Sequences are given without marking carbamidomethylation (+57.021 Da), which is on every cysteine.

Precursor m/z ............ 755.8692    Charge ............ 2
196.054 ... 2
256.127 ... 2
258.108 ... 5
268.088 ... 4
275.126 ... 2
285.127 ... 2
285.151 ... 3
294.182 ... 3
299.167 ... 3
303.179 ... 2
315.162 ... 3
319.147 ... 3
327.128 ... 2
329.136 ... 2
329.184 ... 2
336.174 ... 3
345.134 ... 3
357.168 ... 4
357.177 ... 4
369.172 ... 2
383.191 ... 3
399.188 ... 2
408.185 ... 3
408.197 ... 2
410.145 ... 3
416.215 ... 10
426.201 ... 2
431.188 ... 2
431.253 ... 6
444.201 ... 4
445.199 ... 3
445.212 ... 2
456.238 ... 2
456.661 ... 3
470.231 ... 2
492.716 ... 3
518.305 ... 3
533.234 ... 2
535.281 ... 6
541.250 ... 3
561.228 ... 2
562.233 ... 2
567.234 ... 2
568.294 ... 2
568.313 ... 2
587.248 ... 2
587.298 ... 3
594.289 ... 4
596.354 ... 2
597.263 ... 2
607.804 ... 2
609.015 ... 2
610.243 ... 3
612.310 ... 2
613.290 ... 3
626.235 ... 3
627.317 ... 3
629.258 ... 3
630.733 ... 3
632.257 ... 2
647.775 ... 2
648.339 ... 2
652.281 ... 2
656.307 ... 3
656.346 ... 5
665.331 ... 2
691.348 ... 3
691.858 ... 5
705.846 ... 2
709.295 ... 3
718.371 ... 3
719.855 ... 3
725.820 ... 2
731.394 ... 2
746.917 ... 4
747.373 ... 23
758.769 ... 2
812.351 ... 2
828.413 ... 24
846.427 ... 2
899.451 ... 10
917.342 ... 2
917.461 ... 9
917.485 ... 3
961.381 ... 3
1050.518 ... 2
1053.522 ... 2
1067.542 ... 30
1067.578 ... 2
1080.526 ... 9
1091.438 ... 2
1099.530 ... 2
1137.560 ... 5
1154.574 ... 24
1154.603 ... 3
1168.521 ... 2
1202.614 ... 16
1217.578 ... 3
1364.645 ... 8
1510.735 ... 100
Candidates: {"EAGVSPAAPYHHFK": "90%"}
Modifications: none
Monoisotopic mass: 1509.7365 Da
Error: -8.3 ppm
Protein match: TetR-family transcriptional regulator (CCNA_02287, A0A0H3CA16)
Position in protein: 44-57
Organism: Caulobacter vibrioides
Observed mass: 1509.724 Da
Residues whose order the peaks leave open: A2-G3, P6-A7, P9-Y10
Peak annotations:
294.182  y2
568.294  y4
828.413  y6
899.451  y7
1067.542  y9
1154.574  y10
627.317  y11^2
691.348  y13^2
258.108  b3
357.177  b4
444.201  b5
612.310  b7
1080.526  b11
1217.578  b12
1364.645  b13
1050.518  y9-17
1137.560  y10-17
426.201  b5-18
594.289  b7-18
665.331  b8-18
329.184  a4
416.215  a5
747.373  precursor-17^2
1510.735  precursor
256.127  internal SPA

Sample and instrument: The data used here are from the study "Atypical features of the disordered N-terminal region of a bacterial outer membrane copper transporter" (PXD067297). Sample: Caulobacter vibrioides NA1000. The sample: strain: NA1000; medium: PYE. The peptides result from digestion with trypsin. The mass spectrometer was timsTOF Pro.